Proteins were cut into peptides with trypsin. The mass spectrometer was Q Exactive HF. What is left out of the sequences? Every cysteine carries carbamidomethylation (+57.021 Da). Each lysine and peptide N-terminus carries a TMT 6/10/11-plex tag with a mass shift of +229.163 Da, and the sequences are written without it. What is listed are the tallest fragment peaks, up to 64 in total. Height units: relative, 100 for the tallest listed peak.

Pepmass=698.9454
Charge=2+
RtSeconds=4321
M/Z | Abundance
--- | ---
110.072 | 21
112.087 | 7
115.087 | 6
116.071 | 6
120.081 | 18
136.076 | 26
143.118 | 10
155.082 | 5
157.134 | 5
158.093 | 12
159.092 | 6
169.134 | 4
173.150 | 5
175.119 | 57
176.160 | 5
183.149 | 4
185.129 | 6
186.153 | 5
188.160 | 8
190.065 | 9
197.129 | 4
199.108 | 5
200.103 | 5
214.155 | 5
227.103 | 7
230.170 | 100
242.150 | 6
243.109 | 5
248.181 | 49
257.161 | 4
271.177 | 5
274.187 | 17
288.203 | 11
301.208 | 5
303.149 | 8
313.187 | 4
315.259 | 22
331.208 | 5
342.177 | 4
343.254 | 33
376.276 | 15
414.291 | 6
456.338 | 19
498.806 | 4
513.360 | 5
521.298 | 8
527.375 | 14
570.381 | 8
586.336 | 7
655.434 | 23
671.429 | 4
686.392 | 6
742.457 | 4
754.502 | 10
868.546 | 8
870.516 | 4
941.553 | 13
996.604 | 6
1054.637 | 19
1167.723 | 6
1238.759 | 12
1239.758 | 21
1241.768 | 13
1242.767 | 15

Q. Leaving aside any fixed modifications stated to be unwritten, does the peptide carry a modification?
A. No reportable modification.

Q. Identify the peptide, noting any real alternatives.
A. LLAQVNQLIR [99%]

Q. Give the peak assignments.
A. 175.12 = y1, 288.20 = y2, 742.46 = y6, 870.52 = y7, 941.55 = y8, 1054.64 = y9, 343.25 = b1, 456.34 = b2, 527.38 = b3, 655.43 = b4, 754.50 = b5, 868.55 = b6, 996.60 = b7, 158.09 = y1-NH3, 271.18 = y2-NH3, 315.26 = a1, 313.19 = internal LAQ, 342.18 = internal QVN, 112.09 = Imm-R-NH3, 230.17 = tag ion

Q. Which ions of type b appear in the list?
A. b1, b2, b3, b4, b5, b6 and b7.

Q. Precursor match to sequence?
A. Theory gives m/z 698.9455; the error is then -0.2 ppm.

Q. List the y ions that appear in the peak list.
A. y1, y2, y6, y7, y8 and y9.